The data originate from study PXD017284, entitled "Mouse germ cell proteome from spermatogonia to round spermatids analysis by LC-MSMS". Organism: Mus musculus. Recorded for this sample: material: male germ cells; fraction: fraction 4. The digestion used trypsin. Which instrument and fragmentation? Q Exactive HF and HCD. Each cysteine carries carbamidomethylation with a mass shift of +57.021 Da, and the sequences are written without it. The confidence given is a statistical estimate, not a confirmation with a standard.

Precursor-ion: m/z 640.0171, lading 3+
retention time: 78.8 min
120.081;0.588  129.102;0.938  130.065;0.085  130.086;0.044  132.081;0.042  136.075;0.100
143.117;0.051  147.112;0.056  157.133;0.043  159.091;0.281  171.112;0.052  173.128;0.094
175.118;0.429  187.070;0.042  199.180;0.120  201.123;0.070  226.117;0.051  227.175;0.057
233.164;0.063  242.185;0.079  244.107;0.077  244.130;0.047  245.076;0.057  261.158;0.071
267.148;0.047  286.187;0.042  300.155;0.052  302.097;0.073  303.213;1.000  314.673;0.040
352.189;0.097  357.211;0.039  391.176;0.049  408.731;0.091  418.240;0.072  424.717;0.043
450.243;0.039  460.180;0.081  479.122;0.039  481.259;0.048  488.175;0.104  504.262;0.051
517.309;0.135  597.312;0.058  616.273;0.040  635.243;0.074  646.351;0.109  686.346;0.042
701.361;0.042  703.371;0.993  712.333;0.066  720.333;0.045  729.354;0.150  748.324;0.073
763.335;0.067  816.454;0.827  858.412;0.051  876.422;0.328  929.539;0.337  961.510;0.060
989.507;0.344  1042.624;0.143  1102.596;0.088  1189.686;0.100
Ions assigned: immonium F 120.08 | LG-CO internal 143.12 | immonium W 159.09 | LG internal 171.11 | y1+ 175.12 | EG internal 187.07 | LI-CO internal 199.18 | LI internal 227.18 | FL-CO internal 233.16 | b2+ 242.19 | GW internal 244.11 | KD internal 244.13 | DE internal 245.08 | FL internal 261.16 | y2-NH3+ 286.19 | LGE internal 300.16 | DEG internal 302.10 | y2+ 303.21 | y5-H2O++ 314.67 | y6++ 352.19 | b3+ 357.21 | GWF internal 391.18 | y7++ 408.73 | y3+ 418.24 | DEGW internal 488.18 | GWFL internal 504.26 | y4+ 517.31 | y5+ 646.35 | y6-NH3+ 686.35 | a6+ 701.36 | y6+ 703.37 | b6-NH3+ 712.33 | b6+ 729.35 | y7+ 816.45 | b7-H2O+ 858.41 | b7+ 876.42 | y8+ 929.54 | a8+ 961.51 | b8+ 989.51 | y9+ 1042.62 | b9+ 1102.60 | y10+ 1189.69
Candidates:
#1 LKDEGWFLILGEVDKR, probability 0.98
Mods: none | Monoisotopic mass: 1917.0360 Da | Error: -3.4 ppm | Explained intensity: 78% | Bond coverage: 12 of 15 | Protein: Activating signal cointegrator 1 complex subunit 3 (Ascc3, E9PZJ8) | Organism: Mus musculus | Measured neutral mass: 1917.029 Da | Order not fixed by the main ion series: L1-K2, E4-W6